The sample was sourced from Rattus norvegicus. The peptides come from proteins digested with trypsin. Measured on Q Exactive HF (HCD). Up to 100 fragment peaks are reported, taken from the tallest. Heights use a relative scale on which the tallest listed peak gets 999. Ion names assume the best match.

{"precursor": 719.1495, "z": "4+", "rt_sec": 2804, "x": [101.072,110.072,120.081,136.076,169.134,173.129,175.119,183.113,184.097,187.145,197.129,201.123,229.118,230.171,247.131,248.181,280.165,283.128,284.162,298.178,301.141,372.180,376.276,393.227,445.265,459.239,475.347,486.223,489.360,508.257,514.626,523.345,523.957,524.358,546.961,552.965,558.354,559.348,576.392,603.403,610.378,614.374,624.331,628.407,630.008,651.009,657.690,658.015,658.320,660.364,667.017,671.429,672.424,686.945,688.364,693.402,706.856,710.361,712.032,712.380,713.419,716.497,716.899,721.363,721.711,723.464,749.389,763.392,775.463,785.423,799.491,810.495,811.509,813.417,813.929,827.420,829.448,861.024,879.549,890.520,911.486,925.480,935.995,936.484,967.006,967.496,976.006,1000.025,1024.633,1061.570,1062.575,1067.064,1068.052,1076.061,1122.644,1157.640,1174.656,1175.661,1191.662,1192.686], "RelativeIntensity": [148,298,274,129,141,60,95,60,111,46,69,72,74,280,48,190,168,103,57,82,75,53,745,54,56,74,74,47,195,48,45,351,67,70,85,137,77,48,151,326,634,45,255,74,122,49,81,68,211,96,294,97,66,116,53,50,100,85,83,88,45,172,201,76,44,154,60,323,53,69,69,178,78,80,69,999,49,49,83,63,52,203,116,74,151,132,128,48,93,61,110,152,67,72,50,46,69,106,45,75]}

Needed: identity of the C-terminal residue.
K (lysine).

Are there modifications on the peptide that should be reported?
Yes, as follows: a TMT 6/10/11-plex tag on the N-terminus and a TMT 6/10/11-plex tag on K21.

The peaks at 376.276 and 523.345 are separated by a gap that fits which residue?
With a residue mass of 147.068, phenylalanine (F) matches the gap of 147.069.

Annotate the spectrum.
376.276,y_1 +K(+229.16)
523.345,y_2 +F
610.378,y_3 +S
723.464,y_4 +L
810.495,y_5 +S
1024.633,y_7 +TL
658.320,b_9^2
763.392,b_11^2 +PI
827.420,b_12^2 +Q
925.480,b_14^2 +PV
976.006,b_15^2 +T
1076.061,b_17^2 +LS
967.006,b_15-H2O^2
967.496,b_15-NH3^2
1067.064,b_17-H2O^2
280.165,int. PVT-H2O
298.178,int. PVT
101.072,Imm-Q
120.081,Imm-F
230.171,whole tag

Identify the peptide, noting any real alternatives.
1. (+229.16)-QEESTERPEPIQPVTLSLSFK(+229.16) (very strong)

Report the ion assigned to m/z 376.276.
The ion at m/z 376.276 is y_1, corresponding to the last residue (K), charge 1+.

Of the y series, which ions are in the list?
y1, y2, y3, y4, y5 and y7.

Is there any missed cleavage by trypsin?
None present.

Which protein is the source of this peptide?
Selenocysteine-specific elongation factor (Eefsec, A0A8I6AN39), residues 549 to 569.